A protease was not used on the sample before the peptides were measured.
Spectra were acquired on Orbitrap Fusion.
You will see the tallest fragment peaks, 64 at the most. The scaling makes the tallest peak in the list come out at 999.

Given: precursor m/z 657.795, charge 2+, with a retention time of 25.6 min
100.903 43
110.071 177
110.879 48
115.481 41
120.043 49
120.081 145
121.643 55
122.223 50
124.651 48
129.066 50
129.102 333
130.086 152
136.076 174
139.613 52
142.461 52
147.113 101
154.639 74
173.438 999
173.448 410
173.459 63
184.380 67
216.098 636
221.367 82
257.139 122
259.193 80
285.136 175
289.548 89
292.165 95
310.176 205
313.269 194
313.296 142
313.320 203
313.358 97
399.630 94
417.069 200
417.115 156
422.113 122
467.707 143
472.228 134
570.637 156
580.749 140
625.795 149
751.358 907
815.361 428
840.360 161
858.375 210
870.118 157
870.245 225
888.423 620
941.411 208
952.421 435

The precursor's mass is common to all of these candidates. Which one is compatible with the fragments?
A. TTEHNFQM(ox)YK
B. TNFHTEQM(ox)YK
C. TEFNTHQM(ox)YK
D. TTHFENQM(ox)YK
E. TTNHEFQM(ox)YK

B: TNFHTEQM(ox)YK. A count of matched b and y ions gives 3 for A, 6 for B, 3 for C, 3 for D and 3 for E.

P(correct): 99%
Annotation: 147.113 (y1+) | 310.176 (y2+) | 815.361 (y6+) | 952.421 (y7+) | 216.098 (b2+) | 858.375 (b7+) | 129.102 (y1-H2O+) | 130.086 (y1-NH3+) | 292.165 (y2-H2O+) | 751.358 (y6-CH4SO+) | 888.423 (y7-CH4SO+) | 467.707 (y7-H2O++) | 840.360 (b7-H2O+) | 941.411 (b8-CH4SO+) | 625.795 (precursor-CH4SO++) | 110.071 (Imm-H) | 120.081 (Imm-F) | 136.076 (Imm-Y)